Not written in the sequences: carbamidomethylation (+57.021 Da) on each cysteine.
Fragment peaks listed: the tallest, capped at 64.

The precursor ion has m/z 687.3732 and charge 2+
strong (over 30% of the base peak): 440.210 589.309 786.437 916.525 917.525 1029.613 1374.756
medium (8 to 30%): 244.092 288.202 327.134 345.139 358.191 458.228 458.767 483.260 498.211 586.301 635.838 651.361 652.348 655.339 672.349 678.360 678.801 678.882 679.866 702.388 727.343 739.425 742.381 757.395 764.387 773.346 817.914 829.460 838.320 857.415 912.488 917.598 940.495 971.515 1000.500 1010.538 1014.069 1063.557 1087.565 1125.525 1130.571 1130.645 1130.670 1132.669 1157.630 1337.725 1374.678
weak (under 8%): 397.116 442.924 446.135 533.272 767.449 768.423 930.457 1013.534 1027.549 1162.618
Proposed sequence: DQTIK[hydroxyisobutyryl]LWDIR
Match confidence: probable
Modified residues: hydroxyisobutyrylation on K5; Elemental formula: C62H100N16O19; Error: -2.3 ppm; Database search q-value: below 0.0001; Source protein: DDB1- and CUL4-associated factor 11 (Dcaf11, Q91VU6); Observed mass: 1372.732 Da; Stretches of unproven order: D1-Q2, I9-R10
Peak identities: 244.092 [b2], 288.202 [y2], 327.134 [b3-H2O], 345.139 [b3], 440.210 [b4-H2O], 458.228 [b4], 458.767 [y6 2+], 589.309 [y4], 655.339 [b5-NH3], 672.349 [b5], 678.360 [prec-H2O 2+], 702.388 [y5], 768.423 [b6-NH3], 916.525 [y6], 971.515 [b7], 1029.613 [y7], 1130.645 [y8]

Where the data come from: Sample organism: Mus musculus. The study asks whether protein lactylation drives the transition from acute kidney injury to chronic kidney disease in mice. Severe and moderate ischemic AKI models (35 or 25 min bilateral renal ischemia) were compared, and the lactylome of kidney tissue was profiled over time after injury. Sample conditions: material: kidney. The protein sample was treated with trypsin for digestion. Instrument used: timsTOF Pro. The peak lists were processed by MaxQuant, which moves fragments of known charge to their 1+ m/z.